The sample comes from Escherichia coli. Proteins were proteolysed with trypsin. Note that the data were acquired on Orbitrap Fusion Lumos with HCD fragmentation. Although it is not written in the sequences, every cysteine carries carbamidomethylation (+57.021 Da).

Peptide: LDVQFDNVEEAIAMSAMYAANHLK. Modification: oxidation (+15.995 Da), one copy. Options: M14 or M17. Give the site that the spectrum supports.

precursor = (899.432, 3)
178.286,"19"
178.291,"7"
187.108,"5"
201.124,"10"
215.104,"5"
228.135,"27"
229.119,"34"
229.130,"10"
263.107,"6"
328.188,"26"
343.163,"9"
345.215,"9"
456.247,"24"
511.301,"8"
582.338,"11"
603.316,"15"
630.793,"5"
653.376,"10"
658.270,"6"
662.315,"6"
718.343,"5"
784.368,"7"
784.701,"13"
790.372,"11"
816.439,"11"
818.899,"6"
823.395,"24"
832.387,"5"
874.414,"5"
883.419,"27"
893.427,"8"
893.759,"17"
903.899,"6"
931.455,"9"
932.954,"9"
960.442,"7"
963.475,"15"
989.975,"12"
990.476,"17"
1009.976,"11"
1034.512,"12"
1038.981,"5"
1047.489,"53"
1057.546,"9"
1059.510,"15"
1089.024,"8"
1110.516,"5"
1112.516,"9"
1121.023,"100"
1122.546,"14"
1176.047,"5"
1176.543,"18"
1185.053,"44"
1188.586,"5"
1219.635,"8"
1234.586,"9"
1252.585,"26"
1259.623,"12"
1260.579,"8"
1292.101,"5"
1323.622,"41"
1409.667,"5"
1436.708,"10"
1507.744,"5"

LDVQFDNVEEAIAMSAM[Oxidation]YAANHLK, modified at M17. Localization to M17 is in line with y8+ at 963.475 and y9+ at 1034.512; localization to M14 is not.

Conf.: confident, 99%
Identified fragments: 187.108 -> int(DV-CO); 201.124 -> a2+; 215.104 -> int(DV); 228.135 -> int(VQ); 229.119 -> b2+; 328.188 -> b3+; 343.163 -> int(DVQ); 456.247 -> b4+; 511.301 -> y4+; 582.338 -> y5+; 603.316 -> b5+; 653.376 -> y6+; 662.315 -> y12++; 718.343 -> b6+; 790.372 -> y21+++; 816.439 -> y7+; 818.899 -> y15++; 823.395 -> y22+++; 832.387 -> b7+; 874.414 -> y16-H2O++; 883.419 -> y16++; 893.427 -> p-H2O+++; 893.759 -> p-NH3+++; 931.455 -> b8+; 932.954 -> y17++; 963.475 -> y8+; 989.975 -> y18++; 990.476 -> y18++ iso1; 1034.512 -> y9+; 1038.981 -> y19-NH3++; 1047.489 -> y19++; 1057.546 -> y10-CH4SO+; 1089.024 -> y20-CH4SO++; 1112.516 -> y20-NH3++; 1121.023 -> y20++; 1176.047 -> y21-H2O++; 1176.543 -> y21-NH3++; 1185.053 -> y21++; 1188.586 -> y11-CH4SO+; 1234.586 -> y22++; 1252.585 -> y11+; 1259.623 -> y12-CH4SO+; 1260.579 -> b11+; 1292.101 -> y23++; 1323.622 -> y12+; 1436.708 -> y13+; 1507.744 -> y14+